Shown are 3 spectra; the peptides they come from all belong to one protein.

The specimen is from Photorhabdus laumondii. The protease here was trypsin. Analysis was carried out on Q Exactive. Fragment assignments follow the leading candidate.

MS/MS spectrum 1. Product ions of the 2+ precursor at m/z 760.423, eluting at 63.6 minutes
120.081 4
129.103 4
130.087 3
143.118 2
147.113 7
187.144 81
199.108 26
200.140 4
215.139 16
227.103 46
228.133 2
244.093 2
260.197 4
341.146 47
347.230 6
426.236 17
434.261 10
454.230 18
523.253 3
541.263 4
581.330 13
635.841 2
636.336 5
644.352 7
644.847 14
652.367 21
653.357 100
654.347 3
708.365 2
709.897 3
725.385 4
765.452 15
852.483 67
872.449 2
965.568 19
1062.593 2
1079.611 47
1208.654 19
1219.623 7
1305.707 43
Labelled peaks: y1 +K = 147.113, y2 +L = 260.197, y3 +S = 347.230, y4 +S = 434.261, y5 +F = 581.330, y6 +A = 652.367, y7 +L = 765.452, y8 +S = 852.483, y9 +I = 965.568, y10 +N = 1079.611, y11 +E = 1208.654, y12 +P = 1305.707, y12++ = 653.357, y13++ +L = 709.897, b2 +TL = 215.139, y1-H2O = 129.103, y1-NH3 = 130.087, y10-NH3 = 1062.593, y12-H2O++ = 644.352, y12-NH3++ = 644.847, a2 = 187.144, PE-CO internal = 199.108, NI-CO internal = 200.140, PE internal = 227.103, NI internal = 228.133, EN internal = 244.093, PEN internal = 341.146, LPEN internal = 454.230, PENIS internal = 541.263, PENISL internal = 654.347, immonium F = 120.081
Shortlist:
1. TLPENISLAFSSLK 99%

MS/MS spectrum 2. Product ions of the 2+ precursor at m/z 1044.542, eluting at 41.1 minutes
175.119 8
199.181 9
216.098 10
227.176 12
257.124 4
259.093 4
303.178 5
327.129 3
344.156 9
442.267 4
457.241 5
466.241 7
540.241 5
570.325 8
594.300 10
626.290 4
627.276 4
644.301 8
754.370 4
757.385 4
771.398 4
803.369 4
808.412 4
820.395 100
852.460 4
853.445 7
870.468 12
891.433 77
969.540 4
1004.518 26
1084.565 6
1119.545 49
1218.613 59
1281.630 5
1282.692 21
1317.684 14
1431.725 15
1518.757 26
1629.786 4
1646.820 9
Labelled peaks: y1 +R = 175.119, y2 +Q = 303.178, y3 +Y = 466.241, y4 +Q = 594.300, y6 +PE = 820.395, y7 +A = 891.433, y8 +I = 1004.518, y9 +D = 1119.545, y10 +V = 1218.613, y11 +V = 1317.684, y12 +N = 1431.725, y13 +S = 1518.757, y14 +Q = 1646.820, b2 +LL = 227.176, b4 +SQ = 442.267, b5 +Q = 570.325, b7 +SN = 771.398, b8 +V = 870.468, b9 +V = 969.540, b10 +D = 1084.565, y6-NH3 = 803.369, y14-NH3 = 1629.786, b7-NH3 = 754.370, b8-H2O = 852.460, b8-NH3 = 853.445, a2 = 199.181, SQ internal = 216.098, QQ internal = 257.124, SQQ internal = 344.156, LSQQ internal = 457.241
Shortlist:
1. LLSQQSNVVDIAPEQYQR 99%

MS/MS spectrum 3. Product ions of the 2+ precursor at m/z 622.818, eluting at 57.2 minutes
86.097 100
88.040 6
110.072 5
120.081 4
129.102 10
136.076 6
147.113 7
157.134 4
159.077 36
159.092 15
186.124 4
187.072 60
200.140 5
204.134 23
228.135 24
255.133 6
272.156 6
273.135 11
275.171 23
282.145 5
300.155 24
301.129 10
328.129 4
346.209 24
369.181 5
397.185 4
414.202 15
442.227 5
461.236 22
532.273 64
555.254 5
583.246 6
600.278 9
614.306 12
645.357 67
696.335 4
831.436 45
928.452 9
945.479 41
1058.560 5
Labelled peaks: y1 +K = 147.113, y2 +G = 204.134, y3 +A = 275.171, y4 +A = 346.209, y5 +D = 461.236, y6 +A = 532.273, y7 +L = 645.357, y8 +W = 831.436, y9 +N = 945.479, y10 +L = 1058.560, b2 +DA = 187.072, b3 +L = 300.155, b4 +N = 414.202, b5 +W = 600.278, y1-H2O = 129.102, y2-H2O = 186.124, y9-NH3 = 928.452, b3-H2O = 282.145, b5-NH3 = 583.246, b6-NH3 = 696.335, a1 = 88.040, a2 = 159.077, prec-NH3++ = 614.306, LN-CO internal = 200.140, LN internal = 228.135, NW-CO internal = 273.135, NW internal = 301.129, immonium L/I = 86.097, immonium W = 159.092
Shortlist:
1. DALNWLADAAGK 99%

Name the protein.
Insulinase family protein (GPY51_08060, A0A6L9JL01).

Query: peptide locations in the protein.
DALNWLADAAGK (136-147), TLPENISLAFSSLK (230-243), LLSQQSNVVDIAPEQYQR (402-419).

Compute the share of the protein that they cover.
44/496 residues (9%).